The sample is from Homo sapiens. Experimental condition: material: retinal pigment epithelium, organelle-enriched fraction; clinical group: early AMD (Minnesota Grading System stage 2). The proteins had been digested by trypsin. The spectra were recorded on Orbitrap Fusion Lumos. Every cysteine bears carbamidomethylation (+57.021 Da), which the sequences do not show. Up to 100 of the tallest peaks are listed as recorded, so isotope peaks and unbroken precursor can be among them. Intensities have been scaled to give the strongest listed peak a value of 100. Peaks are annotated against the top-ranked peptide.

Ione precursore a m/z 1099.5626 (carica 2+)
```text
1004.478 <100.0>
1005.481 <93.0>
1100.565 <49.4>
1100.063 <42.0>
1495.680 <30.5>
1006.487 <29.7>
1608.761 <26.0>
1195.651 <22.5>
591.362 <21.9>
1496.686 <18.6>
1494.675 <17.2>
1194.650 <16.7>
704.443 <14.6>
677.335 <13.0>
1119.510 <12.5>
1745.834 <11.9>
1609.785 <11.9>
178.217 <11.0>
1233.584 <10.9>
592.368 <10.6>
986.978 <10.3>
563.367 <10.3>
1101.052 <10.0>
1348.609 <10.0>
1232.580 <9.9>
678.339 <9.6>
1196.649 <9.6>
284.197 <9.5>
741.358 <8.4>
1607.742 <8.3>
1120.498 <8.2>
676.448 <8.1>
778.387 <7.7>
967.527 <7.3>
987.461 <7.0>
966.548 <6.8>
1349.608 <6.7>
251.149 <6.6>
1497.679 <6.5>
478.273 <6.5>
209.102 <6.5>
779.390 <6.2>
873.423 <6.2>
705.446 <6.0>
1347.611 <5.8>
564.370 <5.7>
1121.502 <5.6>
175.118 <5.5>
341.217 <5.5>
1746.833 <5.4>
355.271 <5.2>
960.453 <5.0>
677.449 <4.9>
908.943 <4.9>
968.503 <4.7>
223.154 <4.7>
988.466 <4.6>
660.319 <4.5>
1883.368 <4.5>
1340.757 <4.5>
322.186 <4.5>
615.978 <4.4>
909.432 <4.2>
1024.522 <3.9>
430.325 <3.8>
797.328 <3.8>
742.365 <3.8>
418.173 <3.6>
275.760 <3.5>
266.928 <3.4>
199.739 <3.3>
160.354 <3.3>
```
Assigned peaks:
- y1, 175.12
- int. AH, 209.10
- int. HL-CO, 223.15
- int. HL, 251.15
- b3, 284.20
- int. AHL, 322.19
- int. LGVA, 341.22
- a6, 563.37
- a6 isotope, 564.37
- b6, 591.36
- b6 isotope, 592.37
- y6-NH3, 660.32
- a7, 676.45
- y6, 677.34
- a7 isotope, 677.45
- y6 isotope, 678.34
- b7, 704.44
- b7 isotope, 705.45
- y7, 778.39
- y7 isotope, 779.39
- b9, 966.55
- y9-NH3, 987.46
- y9-NH3 isotope, 988.47
- y9, 1004.48
- y9 isotope, 1005.48
- y9 2nd isotope, 1006.49
- y10, 1119.51
- b11, 1194.65
- b11 isotope, 1195.65
- b11 2nd isotope, 1196.65
- y11, 1232.58
- y11 isotope, 1233.58
- y12, 1347.61
- y13, 1494.68
- y13 isotope, 1495.68
- y13 2nd isotope, 1496.69
- y13 3rd isotope, 1497.68
- y14, 1607.74
Assignment: LLGVAHLFDLDPETPANGYR
Probability correct: 99%
Other candidates: -
Calculated monoisotopic mass: 2197.1168 Da
Share of listed intensity explained: 65%
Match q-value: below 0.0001
Protein: Hormone-sensitive lipase (LIPE, Q05469)
Species: Homo sapiens
Observed mass: 2197.111 Da